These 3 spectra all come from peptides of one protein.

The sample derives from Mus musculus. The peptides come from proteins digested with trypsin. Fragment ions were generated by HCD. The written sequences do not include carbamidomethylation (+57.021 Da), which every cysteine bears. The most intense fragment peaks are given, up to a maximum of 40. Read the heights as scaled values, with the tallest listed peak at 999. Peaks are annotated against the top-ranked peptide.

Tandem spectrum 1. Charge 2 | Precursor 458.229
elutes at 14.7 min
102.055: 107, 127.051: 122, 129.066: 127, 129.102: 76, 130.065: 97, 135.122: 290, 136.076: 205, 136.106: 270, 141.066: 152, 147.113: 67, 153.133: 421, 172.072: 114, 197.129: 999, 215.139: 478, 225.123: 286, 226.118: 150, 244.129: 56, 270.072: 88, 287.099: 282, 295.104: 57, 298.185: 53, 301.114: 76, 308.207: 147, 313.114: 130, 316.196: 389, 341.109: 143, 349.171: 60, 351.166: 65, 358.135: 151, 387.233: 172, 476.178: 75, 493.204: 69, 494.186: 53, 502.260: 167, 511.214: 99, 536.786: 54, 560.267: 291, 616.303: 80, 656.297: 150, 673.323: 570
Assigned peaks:
- 153.133: y1 +K(+6.02)
- 316.196: y2 +Y
- 387.233: y3 +A
- 502.260: y4 +D
- 616.303: y5 +N
- 673.323: y6 +G
- 135.122: y1-H2O
- 136.106: y1-NH3
- 298.185: y2-H2O
- 656.297: y6-NH3
- 225.123: b2-H2O
- 511.214: b5-H2O
- 102.055: a1
- 215.139: a2
- 172.072: int(GN)
- 287.099: int(GND)
- 301.114: int(NDA)
- 358.135: int(GNDA)
- 136.076: immonium Y
Best candidate: ELGNDAYK(+6.02), 99%

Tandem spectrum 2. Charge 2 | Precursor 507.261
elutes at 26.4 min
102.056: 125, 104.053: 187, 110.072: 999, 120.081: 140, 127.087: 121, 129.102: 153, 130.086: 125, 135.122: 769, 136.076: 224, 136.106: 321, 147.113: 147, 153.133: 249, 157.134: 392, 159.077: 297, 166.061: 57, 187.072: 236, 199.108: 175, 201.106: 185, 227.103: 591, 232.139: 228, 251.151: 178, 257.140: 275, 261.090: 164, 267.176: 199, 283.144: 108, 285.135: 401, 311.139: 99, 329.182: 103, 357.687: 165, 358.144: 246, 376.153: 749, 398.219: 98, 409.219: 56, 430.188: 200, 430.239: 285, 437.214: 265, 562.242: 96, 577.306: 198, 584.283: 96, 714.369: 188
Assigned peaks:
- 153.133: y1 +K(+6.02)
- 267.176: y2 +N
- 430.239: y3 +Y
- 577.306: y4 +F
- 714.369: y5 +H
- 357.687: y5^2
- 187.072: b2 +DA
- 437.214: b4 +IH
- 584.283: b5 +F
- 135.122: y1-H2O
- 136.106: y1-NH3
- 159.077: a2
- 409.219: a4
- 398.219: int(IHF)
- 562.242: int(HFYN)
- 110.072: immonium H
- 120.081: immonium F
- 136.076: immonium Y
Best candidate: DAIHFYNK(+6.02), 99%

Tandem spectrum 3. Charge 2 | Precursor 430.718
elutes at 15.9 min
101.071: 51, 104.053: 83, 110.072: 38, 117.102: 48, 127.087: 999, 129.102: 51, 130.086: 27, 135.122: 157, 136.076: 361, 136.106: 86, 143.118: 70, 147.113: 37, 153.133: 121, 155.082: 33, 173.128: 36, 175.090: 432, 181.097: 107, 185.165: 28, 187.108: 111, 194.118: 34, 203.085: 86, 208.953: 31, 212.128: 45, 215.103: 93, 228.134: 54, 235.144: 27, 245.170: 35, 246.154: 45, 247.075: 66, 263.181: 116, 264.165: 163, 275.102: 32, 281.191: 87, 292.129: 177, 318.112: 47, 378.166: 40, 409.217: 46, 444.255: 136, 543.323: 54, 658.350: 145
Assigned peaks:
- 153.133: y1 +K(+6.02)
- 281.191: y2 +Q
- 444.255: y3 +Y
- 543.323: y4 +V
- 658.350: y5 +D
- 203.085: b2 +AM
- 318.112: b3 +D
- 135.122: y1-H2O
- 136.106: y1-NH3
- 263.181: y2-H2O
- 264.165: y2-NH3
- 175.090: a2
- 187.108: int(DV-CO)
- 215.103: int(DV)
- 247.075: int(MD)
- 292.129: int(YQ)
- 378.166: int(DVY)
- 101.071: immonium Q
- 104.053: immonium M
- 136.076: immonium Y
Best candidate: AMDVYQK(+6.02), 99%

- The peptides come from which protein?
  Stress-induced-phosphoprotein 1 (Stip1, Q60864).

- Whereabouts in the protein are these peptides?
  ELGNDAYK (230-237), DAIHFYNK (318-325), AMDVYQK (447-453).

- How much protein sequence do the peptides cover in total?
  Covered: 23 of 543 residues = 4%.